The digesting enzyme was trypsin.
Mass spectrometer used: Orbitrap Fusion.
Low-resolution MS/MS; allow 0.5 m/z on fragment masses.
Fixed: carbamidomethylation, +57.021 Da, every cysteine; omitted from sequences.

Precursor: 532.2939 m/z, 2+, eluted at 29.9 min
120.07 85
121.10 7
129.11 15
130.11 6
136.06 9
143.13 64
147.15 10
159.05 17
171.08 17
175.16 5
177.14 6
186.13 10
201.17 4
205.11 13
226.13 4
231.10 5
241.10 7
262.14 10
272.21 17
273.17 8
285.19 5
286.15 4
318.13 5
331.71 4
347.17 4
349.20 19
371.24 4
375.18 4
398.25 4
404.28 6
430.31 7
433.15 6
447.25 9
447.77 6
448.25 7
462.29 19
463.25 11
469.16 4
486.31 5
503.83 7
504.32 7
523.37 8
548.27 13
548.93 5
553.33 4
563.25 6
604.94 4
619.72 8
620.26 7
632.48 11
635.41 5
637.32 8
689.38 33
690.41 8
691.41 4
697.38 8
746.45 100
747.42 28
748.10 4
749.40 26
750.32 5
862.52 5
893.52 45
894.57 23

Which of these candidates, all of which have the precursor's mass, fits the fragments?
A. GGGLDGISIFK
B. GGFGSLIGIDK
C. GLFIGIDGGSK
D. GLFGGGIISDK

GLFGGGIISDK, labeled D. Matched b and y ions by option: 4 for A, 7 for B, 8 for C and 13 for D.

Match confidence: 99%
Marked peaks:
| m/z | ion |
|---|---|
| 120.07 | immonium F |
| 129.11 | y1-H2O |
| 143.13 | a2 |
| 147.15 | y1 |
| 171.08 | b2 |
| 262.14 | y2 |
| 318.13 | b3 |
| 347.17 | a4 |
| 349.20 | y3 |
| 375.18 | b4 |
| 404.28 | a5 |
| 447.25 | y9 2+ |
| 462.29 | y4 |
| 503.83 | y10 2+ |
| 523.37 | p-H2O 2+ |
| 632.48 | y6 |
| 689.38 | y7 |
| 690.41 | y7 M+1 |
| 697.38 | b8-H2O |
| 746.45 | y8 |
| 747.42 | y8 M+1 |
| 893.52 | y9 |
| 894.57 | y9 M+1 |